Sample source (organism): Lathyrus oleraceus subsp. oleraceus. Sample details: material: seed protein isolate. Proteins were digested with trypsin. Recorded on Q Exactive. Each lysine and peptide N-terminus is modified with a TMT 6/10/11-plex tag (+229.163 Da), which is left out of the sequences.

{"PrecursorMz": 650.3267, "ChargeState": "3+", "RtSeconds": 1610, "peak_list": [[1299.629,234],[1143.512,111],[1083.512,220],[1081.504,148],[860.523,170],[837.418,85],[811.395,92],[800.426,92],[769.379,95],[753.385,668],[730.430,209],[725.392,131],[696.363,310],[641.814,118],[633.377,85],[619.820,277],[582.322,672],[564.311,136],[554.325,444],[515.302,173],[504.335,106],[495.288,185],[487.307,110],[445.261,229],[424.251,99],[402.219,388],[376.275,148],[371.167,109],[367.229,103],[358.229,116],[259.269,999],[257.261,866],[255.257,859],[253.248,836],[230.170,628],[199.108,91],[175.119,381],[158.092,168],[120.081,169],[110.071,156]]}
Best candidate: none found
Precursor neutral mass: 1947.958 Da